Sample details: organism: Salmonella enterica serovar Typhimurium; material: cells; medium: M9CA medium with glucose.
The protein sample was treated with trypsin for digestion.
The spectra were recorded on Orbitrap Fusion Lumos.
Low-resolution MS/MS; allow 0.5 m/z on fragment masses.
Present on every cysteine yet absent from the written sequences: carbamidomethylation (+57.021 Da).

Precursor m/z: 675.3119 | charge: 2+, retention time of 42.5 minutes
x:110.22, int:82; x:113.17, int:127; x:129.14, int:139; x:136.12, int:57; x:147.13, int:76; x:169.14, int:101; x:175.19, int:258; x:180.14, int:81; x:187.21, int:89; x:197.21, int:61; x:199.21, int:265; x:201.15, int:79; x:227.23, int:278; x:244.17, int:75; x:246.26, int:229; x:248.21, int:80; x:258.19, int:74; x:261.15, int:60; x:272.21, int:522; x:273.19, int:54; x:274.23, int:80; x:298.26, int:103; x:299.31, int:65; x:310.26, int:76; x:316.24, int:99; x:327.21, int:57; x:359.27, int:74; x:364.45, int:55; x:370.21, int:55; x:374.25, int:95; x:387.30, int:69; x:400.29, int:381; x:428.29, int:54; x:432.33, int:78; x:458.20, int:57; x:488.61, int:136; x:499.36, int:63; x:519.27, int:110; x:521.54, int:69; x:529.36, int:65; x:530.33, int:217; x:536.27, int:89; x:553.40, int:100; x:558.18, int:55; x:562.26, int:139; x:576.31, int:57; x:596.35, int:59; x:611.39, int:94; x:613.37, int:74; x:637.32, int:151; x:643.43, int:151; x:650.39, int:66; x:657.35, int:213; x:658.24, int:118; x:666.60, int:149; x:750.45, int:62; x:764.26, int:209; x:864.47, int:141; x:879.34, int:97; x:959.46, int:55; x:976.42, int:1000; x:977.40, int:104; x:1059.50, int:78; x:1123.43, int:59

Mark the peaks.
175.19 (y1 +R), 432.33 (y3 +QE), 519.27 (y4 +S), 650.39 (y5 +M), 764.26 (y6 +N), 879.34 (y7 +D), 976.42 (y8 +P), 1123.43 (y9 +M[Oxidation]), 562.26 (y9++), 227.23 (b2 +LL), 374.25 (b3 +M[Oxidation]), 959.46 (y8-NH3), 553.40 (y9-H2O++), 199.21 (a2), 666.60 (precursor-H2O++), 977.40 (y8 isotope)

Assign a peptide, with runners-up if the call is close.
1. LLM[Oxidation]PDNMSQER [99%]

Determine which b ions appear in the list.
b2 and b3.

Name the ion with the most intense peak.
m/z 976.42 is identified as y8, representing the last 8 residues (PDNMSQER), charge 1+.

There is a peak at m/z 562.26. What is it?
m/z 562.26 represents y9++, namely the last 9 residues (MPDNMSQER), charge 2+.

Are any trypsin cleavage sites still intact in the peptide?
Missed sites: 0.